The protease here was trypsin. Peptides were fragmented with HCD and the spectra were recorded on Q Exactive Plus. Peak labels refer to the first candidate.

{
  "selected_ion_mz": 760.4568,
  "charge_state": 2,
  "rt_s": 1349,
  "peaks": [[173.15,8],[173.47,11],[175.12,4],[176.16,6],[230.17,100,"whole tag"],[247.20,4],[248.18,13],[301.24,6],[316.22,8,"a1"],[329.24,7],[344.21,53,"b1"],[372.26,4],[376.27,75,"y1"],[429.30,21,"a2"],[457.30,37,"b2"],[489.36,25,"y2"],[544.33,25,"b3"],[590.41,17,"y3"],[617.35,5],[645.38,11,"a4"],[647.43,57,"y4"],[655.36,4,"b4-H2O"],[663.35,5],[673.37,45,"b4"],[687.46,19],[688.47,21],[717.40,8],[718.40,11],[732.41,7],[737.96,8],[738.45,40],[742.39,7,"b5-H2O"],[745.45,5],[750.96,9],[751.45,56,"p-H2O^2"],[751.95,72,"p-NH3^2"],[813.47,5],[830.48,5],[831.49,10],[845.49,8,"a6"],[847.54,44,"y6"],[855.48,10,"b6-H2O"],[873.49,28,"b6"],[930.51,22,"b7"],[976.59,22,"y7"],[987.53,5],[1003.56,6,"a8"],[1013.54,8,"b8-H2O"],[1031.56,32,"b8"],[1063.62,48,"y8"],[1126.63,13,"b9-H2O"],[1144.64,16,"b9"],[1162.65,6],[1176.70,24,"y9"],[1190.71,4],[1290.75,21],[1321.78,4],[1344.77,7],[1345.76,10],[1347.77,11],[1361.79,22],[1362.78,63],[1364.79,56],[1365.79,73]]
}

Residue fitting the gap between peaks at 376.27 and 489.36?
For a gap of 113.09, the match is leucine or isoleucine (L/I), with residue mass 113.08.

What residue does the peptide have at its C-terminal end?
Residue: lysine (K).

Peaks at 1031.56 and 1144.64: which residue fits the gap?
A gap of 113.08 fits leucine or isoleucine (L/I), residue mass 113.08.

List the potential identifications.
[+229.1629]-NLSESLGTIK[+229.1629] - very high